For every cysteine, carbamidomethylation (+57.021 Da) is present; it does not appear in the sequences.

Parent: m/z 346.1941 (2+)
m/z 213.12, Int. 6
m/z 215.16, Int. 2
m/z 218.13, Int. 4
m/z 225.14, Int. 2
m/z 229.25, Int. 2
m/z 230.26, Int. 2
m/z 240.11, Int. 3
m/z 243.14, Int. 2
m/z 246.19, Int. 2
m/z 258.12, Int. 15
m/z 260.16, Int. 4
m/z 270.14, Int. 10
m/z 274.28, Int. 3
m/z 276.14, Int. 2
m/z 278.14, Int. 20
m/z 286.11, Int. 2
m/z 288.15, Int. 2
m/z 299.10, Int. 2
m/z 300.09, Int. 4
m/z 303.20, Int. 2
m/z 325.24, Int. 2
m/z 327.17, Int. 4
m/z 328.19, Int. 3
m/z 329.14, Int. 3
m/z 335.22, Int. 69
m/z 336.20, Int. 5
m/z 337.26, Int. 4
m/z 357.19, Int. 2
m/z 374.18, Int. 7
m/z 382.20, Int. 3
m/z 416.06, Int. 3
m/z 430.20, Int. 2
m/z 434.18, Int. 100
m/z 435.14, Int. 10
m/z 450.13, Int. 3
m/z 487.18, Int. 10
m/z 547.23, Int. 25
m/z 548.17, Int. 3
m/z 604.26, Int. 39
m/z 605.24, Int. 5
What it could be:
* SGIVGMK - very high
Error: +0.3 ppm
Bonds covered: 5 of 6
Protein match: Probable cytosol aminopeptidase (pepA, O32106)
Organism: Bacillus subtilis
Observed mass: 690.374 Da
Fragment ions: 240.11 b3-18; 258.12 b3; 260.16 y2-18; 278.14 y2; 329.14 a4; 335.22 y3; 357.19 b4; 434.18 y4; 435.14 y4 13C; 547.23 y5; 548.17 y5 13C; 604.26 y6; 605.24 y6 13C

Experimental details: The analysed material came from Bacillus subtilis subsp. subtilis NCIB 3610 = ATCC 6051 = DSM 10. Sample conditions: strain: NCIB 3610; material: pellicle biofilm cells; time: 28 h. Digested with trypsin. Acquired with HCD fragmentation. Fragment m/z values are accurate only to about 0.5.